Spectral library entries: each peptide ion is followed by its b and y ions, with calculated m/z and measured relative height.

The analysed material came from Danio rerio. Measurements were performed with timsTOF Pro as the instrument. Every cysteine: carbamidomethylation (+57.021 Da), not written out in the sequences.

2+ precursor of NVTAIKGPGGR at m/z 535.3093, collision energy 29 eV
[
214.119; 115 <b2>,
232.140; 150 <y2>,
289.162; 154 <y3>,
315.166; 529 <b3>,
386.203; 498 <b4>,
386.215; 599 <y4>,
443.236; 1000 <y5>,
499.287; 40 <b5>,
571.331; 582 <y6>,
627.382; 88 <b6>,
684.404; 260 <b7>,
684.415; 251 <y7>,
755.452; 661 <y8>,
856.500; 854 <y9>
]

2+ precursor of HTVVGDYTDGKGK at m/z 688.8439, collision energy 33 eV
[
239.114; 823 <b2>,
332.229; 200 <y3>,
338.182; 1000 <b3>,
389.251; 731 <y4>,
437.251; 292 <b4>,
494.272; 161 <b5>,
504.278; 500 <y5>,
605.325; 477 <y6>,
609.299; 315 <b6>,
768.389; 331 <y7>,
873.410; 69 <b8>,
883.416; 92 <y8>,
940.437; 246 <y9>,
988.437; 323 <b9>,
1039.505; 69 <y10>,
1045.458; 246 <b10>,
1138.574; 77 <y11>,
1173.553; 208 <b11>,
1230.575; 69 <b12>,
1239.622; 77 <y12>
]

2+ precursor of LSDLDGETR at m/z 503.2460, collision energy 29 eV
[
201.123; 125 <b2>,
276.167; 128 <y2>,
316.150; 280 <b3>,
405.209; 76 <y3>,
429.234; 27 <b4>,
462.231; 1000 <y4>,
544.261; 67 <b5>,
577.258; 973 <y5>,
601.283; 36 <b6>,
690.342; 854 <y6>,
805.369; 997 <y7>,
892.401; 687 <y8>
]